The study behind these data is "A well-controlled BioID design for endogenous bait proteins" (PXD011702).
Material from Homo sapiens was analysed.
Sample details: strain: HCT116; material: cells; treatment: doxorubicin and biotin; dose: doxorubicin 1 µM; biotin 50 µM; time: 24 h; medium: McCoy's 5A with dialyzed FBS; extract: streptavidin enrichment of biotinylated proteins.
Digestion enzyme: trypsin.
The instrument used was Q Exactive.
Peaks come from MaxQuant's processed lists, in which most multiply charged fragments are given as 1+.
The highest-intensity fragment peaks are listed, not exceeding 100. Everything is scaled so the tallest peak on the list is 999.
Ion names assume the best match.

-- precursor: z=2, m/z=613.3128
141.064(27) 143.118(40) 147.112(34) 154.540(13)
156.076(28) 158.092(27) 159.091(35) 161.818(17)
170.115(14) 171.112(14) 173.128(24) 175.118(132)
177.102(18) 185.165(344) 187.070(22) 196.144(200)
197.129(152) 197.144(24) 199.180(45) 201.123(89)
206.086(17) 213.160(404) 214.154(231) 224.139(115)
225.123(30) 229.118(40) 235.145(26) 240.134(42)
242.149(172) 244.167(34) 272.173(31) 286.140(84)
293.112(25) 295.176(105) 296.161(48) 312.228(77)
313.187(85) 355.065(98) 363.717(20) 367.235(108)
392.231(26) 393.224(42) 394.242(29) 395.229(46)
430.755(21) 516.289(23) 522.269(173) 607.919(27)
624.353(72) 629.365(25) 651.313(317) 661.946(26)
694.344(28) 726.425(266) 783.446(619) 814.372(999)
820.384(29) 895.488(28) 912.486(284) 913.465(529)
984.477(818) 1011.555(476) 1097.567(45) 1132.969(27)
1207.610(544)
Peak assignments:
175.118  y1 +R
393.224  y3 +FA
522.269  y4 +E
651.313  y5 +E
814.372  y6 +Y
984.477  y8 +AV
1097.567  y9 +L
242.149  b2 +QL
313.187  b3 +A
158.092  y1-NH3
224.139  b2-H2O
225.123  b2-NH3
295.176  b3-H2O
296.161  b3-NH3
394.242  b4-H2O
395.229  b4-NH3
214.154  a2
Proposed peptide: QLAVYEEFAR
P(correct): 0.99
Close rivals: none
Modified residues: none | Formula: C56H84N14O17 | Theoretical neutral mass: 1224.6139 Da | Explained intensity: 40% | Backbone bonds with an ion: 8 of 9 | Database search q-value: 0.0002 | Organism: Homo sapiens | Order not fixed by the main ion series: F8-A9